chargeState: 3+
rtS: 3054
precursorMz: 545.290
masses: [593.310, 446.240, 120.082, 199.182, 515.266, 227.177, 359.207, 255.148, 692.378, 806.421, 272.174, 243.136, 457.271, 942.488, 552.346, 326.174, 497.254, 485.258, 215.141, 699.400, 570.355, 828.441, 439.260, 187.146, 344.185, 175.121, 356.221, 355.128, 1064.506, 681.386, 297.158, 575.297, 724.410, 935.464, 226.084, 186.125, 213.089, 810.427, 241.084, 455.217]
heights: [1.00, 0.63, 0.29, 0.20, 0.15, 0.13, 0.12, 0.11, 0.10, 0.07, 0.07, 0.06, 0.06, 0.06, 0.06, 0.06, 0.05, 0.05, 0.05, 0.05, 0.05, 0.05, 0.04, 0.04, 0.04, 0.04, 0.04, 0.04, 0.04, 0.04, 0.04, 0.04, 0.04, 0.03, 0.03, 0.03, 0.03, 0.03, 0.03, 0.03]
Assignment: LLETLEENVFSSPR (prob. 0.99)
Modifications: none | Explained intensity: 88% | Backbone bonds with an ion: 12 of 13 | Taxon: Homo sapiens | Residues whose order the peaks leave open: none
Annotation:
immonium F	120.082
y1	175.121
internal TL-CO	187.146
a2	199.182
internal TL	215.141
b2	227.177
internal LE	243.136
y2-NH3	255.148
y2	272.174
y5²⁺	297.158
internal LET-H2O	326.174
internal LET	344.185
b3	356.221
y3	359.207
b4-H2O	439.260
y4	446.240
b4	457.271
b5-H2O	552.346
b5	570.355
y5-H2O	575.297
y5	593.310
b6-H2O	681.386
y6	692.378
b6	699.400
y7	806.421
b7-H2O	810.427
b7	828.441
y8	935.464
b8	942.488
y9	1064.506

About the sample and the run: Sample source (organism): Homo sapiens. Fragmentation technique: HCD.